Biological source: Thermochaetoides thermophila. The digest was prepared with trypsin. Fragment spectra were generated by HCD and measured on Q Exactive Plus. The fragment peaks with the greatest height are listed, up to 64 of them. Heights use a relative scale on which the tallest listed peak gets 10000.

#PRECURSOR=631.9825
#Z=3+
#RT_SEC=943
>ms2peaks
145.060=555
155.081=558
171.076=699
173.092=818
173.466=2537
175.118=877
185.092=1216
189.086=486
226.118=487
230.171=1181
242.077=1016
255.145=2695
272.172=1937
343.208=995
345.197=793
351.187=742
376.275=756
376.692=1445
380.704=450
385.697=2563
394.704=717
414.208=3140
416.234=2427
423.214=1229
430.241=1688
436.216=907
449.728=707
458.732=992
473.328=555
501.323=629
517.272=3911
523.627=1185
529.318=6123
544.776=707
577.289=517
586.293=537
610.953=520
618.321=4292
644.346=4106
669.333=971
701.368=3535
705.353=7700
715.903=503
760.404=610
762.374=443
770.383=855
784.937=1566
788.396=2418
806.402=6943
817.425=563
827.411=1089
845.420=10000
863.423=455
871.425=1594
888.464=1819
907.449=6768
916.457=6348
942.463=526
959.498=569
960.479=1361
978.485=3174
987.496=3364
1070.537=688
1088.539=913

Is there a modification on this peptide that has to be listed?
Yes - a TMT 6/10/11-plex tag on the N-terminus and deamidation on N4.

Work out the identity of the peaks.
y(1) +R 175.118, y(2) +P 272.172, y(3) +A 343.208, y(4) +S 430.241, y(5) +S 517.272, y(6) +T 618.321, y(7) +S 705.353, y(8) +T 806.402, y(9) +T 907.449, y(10) +A 978.485, b(1) +(tmt)-D 345.197, b(2) +A 416.234, b(3) +L 529.318, b(4) +N(deam) 644.346, b(5) +G 701.368, b(6) +S 788.396, b(7) +G 845.420, b(8) +A 916.457, b(9) +A 987.496, b(10) +T 1088.539, y(2)-NH3 255.145, y(10)-H2O 960.479, b(6)-H2O 770.383, b(7)-H2O 827.411, b(10)-H2O 1070.537, a(3) 501.323, a(6) 760.404, a(7) 817.425, a(8) 888.464, a(9) 959.498, internal-GS 145.060, internal-AT-H2O 155.081, internal-TS-H2O 171.076, internal-AT 173.092, internal-TS 189.086, cleaved tag 230.171

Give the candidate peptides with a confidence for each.
(tmt)-DALN(deam)GSGAATTSTSSAPR
Assignment confidence: 99%
Next best: none

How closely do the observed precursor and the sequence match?
The m/z should be 631.9832 in theory, so the error is -1.2 ppm.

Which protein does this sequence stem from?
Uncharacterized protein (CTHT_0058190, G0SCR8, Chaetomium thermophilum), residues 158 to 175.